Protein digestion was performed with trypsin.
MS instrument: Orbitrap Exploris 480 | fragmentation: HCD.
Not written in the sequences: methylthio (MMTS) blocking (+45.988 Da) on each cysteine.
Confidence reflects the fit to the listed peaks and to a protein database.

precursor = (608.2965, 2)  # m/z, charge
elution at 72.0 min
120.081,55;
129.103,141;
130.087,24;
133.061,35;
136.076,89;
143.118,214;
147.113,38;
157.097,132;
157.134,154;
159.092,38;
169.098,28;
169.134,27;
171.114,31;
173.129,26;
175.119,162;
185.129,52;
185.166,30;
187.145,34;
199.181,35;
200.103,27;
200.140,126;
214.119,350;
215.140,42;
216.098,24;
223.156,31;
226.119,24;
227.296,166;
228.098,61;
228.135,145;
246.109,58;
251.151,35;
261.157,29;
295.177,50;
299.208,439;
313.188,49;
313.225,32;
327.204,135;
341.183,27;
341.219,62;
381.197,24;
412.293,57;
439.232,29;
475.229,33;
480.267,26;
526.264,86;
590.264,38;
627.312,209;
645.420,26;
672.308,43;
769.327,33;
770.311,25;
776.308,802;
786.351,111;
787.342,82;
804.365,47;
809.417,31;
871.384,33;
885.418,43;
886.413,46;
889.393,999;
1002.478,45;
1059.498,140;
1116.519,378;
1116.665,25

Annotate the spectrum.
889.39 y7; 776.31 y6; 299.21 a4; 1116.52 y10; 214.12 b3; 143.12 int(GI-CO); 627.31 y5; 175.12 y1; 228.14 int(GGI); 129.10 a2; 1059.50 y9; 327.20 b4; 157.10 b2; 136.08 immonium Y; 526.26 y4; 341.22 int(GGIL); 1002.48 y8; 871.38 y7-H2O; 171.11 int(GI); 439.23 y3

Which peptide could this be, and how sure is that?
VGGILCTSTYR
How sure: 99%

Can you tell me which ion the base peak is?
At m/z 889.393 the ion is y7, which denotes the last 7 residues (LCTSTYR), charge 1+.

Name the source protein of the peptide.
Biotin--protein ligase 1, chloroplastic (HCS1, Q9SL92), residues 221 to 231; number of other genes with the same peptide: 4.